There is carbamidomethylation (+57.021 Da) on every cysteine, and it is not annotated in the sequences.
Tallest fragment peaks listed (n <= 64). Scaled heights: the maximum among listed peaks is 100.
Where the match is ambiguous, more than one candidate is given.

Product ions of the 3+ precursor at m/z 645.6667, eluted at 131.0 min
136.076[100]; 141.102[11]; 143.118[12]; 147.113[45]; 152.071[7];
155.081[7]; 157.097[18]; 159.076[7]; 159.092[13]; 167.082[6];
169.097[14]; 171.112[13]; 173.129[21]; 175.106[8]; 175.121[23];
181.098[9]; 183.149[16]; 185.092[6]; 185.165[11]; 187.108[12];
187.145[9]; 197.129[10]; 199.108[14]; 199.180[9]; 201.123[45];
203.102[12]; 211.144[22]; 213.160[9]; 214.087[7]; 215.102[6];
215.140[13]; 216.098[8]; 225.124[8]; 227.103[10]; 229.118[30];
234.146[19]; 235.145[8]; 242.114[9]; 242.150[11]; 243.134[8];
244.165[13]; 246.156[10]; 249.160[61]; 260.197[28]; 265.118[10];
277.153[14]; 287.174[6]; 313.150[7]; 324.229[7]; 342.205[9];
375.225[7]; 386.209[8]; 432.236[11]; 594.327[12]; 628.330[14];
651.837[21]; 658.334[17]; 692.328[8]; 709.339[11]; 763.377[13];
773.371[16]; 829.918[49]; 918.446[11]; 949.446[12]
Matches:
1. YILQDDRLPYPEWAR (99%)
Modified residues: none; Formula: C90H131N23O25; Error: +5.0 ppm
Peak labels: 136.076 imm Y; 249.160 a2; 829.918 y13^2+; 175.121 y1; 651.837 y10^2+; 658.334 y5; 773.371 y12^2+; 277.153 b2; 159.092 imm W; 594.327 y9^2+; 918.446 y7; 709.339 y11^2+; 432.236 y3; 246.156 y2

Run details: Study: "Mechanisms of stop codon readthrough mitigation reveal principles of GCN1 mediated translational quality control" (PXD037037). Organisms in this study: Caenorhabditis elegans and Homo sapiens. Digestion was done with trypsin. Spectra from Q Exactive HF, fragmentation method HCD.